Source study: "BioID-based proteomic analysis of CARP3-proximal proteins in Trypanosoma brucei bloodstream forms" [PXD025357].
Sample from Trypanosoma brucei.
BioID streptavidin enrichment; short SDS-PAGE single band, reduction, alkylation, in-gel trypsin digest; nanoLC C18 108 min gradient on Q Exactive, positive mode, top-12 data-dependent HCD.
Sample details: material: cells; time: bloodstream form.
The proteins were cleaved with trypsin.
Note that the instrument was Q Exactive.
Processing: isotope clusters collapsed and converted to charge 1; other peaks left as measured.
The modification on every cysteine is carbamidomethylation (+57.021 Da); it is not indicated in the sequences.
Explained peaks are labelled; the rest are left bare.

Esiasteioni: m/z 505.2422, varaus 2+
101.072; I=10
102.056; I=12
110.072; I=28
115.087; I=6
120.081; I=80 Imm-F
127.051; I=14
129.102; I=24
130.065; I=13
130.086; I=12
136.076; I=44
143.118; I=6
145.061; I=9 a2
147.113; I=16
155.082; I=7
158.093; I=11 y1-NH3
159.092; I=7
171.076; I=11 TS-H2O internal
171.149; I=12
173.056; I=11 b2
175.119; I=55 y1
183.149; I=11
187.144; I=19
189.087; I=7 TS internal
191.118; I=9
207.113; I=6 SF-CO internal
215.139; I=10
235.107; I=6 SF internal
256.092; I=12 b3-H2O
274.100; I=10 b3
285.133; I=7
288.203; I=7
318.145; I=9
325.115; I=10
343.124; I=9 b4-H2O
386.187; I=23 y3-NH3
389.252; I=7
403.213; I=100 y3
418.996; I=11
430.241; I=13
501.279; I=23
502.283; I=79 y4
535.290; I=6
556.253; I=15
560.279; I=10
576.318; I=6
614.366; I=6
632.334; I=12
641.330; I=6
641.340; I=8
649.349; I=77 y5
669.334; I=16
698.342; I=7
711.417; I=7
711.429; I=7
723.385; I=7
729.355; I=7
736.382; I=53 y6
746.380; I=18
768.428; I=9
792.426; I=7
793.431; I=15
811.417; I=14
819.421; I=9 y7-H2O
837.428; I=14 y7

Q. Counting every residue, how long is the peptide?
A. Number of residues: 9.

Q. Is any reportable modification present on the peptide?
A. No reportable modification.

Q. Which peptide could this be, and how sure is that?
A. GDTSFVPMR - near certain